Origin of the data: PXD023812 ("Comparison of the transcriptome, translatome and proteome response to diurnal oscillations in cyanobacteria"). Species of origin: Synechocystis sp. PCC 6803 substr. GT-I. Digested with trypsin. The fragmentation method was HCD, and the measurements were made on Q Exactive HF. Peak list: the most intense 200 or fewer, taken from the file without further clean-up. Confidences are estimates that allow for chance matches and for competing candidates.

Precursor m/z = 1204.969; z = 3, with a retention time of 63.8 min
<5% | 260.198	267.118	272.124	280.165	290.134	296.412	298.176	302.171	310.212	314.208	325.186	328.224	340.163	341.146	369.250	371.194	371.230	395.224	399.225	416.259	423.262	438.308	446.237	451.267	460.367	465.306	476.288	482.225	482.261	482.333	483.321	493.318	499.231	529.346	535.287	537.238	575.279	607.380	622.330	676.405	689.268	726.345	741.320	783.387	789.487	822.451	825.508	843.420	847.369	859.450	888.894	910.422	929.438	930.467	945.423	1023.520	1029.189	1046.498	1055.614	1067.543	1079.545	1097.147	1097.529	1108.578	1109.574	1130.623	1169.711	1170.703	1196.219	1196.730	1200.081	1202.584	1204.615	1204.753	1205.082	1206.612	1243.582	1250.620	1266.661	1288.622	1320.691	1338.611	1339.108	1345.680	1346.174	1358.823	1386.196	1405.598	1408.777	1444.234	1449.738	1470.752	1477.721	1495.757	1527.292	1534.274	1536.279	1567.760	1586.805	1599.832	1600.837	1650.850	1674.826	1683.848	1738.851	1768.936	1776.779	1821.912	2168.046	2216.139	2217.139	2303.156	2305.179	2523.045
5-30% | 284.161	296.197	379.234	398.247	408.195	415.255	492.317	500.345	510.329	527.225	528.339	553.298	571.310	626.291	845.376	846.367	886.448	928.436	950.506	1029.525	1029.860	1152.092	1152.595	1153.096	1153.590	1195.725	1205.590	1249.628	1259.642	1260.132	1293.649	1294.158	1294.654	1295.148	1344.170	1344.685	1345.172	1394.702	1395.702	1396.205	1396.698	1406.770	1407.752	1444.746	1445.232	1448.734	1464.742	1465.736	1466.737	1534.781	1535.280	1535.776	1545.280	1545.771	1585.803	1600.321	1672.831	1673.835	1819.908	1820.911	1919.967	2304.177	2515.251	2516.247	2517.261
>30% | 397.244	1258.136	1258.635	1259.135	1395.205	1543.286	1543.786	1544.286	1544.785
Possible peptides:
- LSLTLPTVTTAPDSPSLVFSHQQLEQSLGNYLR: 99%
Explained intensity: 70%; Backbone bonds with an ion: 20 of 32; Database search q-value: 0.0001; Protein match: Probable septum site-determining protein MinC (minC, Q55901); Protein's organism: Synechocystis sp.
Fragment matches: 272.124 internal-SPS | 280.165 internal-PTV-H2O | 284.161 internal-SLT-H2O | 296.197 b3-H2O | 298.176 internal-PTV | 302.171 internal-SLT | 310.212 internal-LTL-H2O | 314.208 b3 | 328.224 internal-LTL | 371.194 internal-QLE | 397.244 b4-H2O | 398.247 b4-H2O iso1 | 399.225 internal-PTVT | 415.255 b4 | 416.259 b4 iso1 | 451.267 y3 | 500.345 a5 | 510.329 b5-H2O | 528.339 b5 | 529.346 b5 iso1 | 571.310 internal-PTVTTA | 607.380 b6-H2O | 622.330 y5 | 822.451 y7 | 825.508 b8 | 950.506 y8 | 1079.545 y9 | 1108.578 y19 2+ | 1152.092 y20 2+ | 1152.595 y20 2+ iso1 | 1153.096 y20 2+ iso2 | 1153.590 y20 2+ iso3 | 1249.628 y22-NH3 2+ | 1258.136 y22 2+ | 1258.635 y22 2+ iso1 | 1259.135 y22 2+ iso2 | 1259.642 y22 2+ iso3 | 1293.649 y23 2+ | 1294.158 y23 2+ iso1 | 1294.654 y23 2+ iso2 | 1295.148 y23 2+ iso3 | 1320.691 y11 | 1344.170 y24 2+ | 1386.196 y25-NH3 2+ | 1394.702 y25 2+ | 1395.205 y25 2+ iso1 | 1395.702 y25 2+ iso2 | 1396.205 y25 2+ iso3 | 1444.234 y26 2+ | 1444.746 y26 2+ iso1 | 1448.734 y12 | 1449.738 y12 iso1 | 1534.274 y28-H2O 2+ | 1534.781 y28-NH3 2+ | 1535.280 y28-NH3 2+ iso1 | 1535.776 y28-NH3 2+ iso2 | 1536.279 y28-NH3 2+ iso3 | 1543.286 y28 2+ | 1543.786 y28 2+ iso1 | 1544.286 y28 2+ iso2 | 1544.785 y28 2+ iso3 | 1585.803 y13 | 1586.805 y13 iso1 | 1599.832 y29 2+ | 1600.321 y29 2+ iso1 | 1672.831 y14 | 1673.835 y14 iso1 | 1674.826 y14 iso2 | 1819.908 y15 | 1820.911 y15 iso1 | 1821.912 y15 iso2 | 2216.139 y19 | 2217.139 y19 iso1 | 2303.156 y20 | 2304.177 y20 iso1 | 2305.179 y20 iso2 | 2515.251 y22 | 2516.247 y22 iso1 | 2517.261 y22 iso2